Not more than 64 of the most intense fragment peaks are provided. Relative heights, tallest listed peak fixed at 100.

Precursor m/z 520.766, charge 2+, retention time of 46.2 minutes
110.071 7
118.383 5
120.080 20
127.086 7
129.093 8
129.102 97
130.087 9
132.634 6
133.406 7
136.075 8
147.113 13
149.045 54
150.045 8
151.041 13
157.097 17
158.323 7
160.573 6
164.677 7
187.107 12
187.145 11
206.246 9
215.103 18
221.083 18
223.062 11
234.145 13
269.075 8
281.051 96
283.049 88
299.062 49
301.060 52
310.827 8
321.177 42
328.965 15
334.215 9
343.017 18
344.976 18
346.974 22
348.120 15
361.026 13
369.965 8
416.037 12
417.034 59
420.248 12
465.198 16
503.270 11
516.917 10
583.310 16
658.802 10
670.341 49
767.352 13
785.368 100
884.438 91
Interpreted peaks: y1 +K = 147.113 | y2 +S = 234.145 | y3 +S = 321.177 | y4 +V = 420.248 | y5 +Y = 583.310 | y6 +S = 670.341 | y7 +D = 785.368 | y8 +V = 884.438 | b2 +GV = 157.097 | y1-NH3 = 130.087 | y7-H2O = 767.352 | a2 = 129.102 | int. VDSY = 465.198 | imm(Y) = 136.075
Possible sequences:
1. GVVDSYVSSK, confident, 99%
Modified residues: none | Theoretical neutral mass: 1039.5186 Da | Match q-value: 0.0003 | Precursor neutral mass: 1039.517 Da | Order taken from the database: G1-V2

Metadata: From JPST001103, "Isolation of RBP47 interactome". The sample was sourced from Arabidopsis thaliana. Experimental condition: material: leaf; extract: anti-GFP immunoprecipitate, on-bead tryptic digest. The proteins had been digested by trypsin. The instrument in this experiment was LTQ Orbitrap.